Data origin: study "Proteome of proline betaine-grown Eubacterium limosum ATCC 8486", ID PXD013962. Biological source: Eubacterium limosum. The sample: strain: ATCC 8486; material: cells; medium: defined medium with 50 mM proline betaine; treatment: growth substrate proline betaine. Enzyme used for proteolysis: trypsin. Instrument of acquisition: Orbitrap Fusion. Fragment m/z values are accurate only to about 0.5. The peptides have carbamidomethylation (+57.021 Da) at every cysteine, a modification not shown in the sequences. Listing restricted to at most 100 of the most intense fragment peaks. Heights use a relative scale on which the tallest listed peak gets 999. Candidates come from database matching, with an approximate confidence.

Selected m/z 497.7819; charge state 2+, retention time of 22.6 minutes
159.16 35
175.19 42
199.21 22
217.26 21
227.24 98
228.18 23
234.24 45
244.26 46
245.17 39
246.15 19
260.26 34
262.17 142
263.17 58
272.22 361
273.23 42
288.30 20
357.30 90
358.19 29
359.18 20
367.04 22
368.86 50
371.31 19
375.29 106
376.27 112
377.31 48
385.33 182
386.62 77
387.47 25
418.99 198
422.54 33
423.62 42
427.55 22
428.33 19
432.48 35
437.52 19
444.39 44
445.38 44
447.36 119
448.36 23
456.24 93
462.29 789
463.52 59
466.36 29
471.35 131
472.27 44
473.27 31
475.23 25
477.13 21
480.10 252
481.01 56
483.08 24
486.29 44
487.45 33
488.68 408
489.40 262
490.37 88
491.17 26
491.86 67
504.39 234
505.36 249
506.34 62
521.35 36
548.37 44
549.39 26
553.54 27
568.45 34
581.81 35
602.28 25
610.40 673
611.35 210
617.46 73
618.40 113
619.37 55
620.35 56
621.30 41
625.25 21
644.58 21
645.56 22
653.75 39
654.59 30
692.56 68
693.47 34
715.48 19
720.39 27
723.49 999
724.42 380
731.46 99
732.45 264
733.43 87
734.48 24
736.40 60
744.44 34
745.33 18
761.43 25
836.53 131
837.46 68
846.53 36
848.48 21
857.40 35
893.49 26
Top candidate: TGIIYNVSK, probability 99%
Formula: C45H75N11O14
Error: -0.3 ppm
Explained intensity: 44%
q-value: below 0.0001
Protein match: UPF0237 protein B2M23_19305 (B2M23_19305, A0A0U2WTL1)
Protein positions: 13-21
Observed mass: 993.549 Da
Annotated peaks: b2+ 159.16; y2+ 234.24; a3+ 244.26; b3+ 272.22; a4+ 357.30; b4+ 385.33; y7++ 418.99; y4+ 447.36; y4+ isotope 448.36; precursor-H2O++ 488.68; b5+ 548.37; y5+ 610.40; y5+ isotope 611.35; y6+ 723.49; y6+ isotope 724.42; b7-NH3+ 744.44; b7-NH3+ isotope 745.33; b7+ 761.43; y7+ 836.53; y7+ isotope 837.46; b8+ 848.48; y8+ 893.49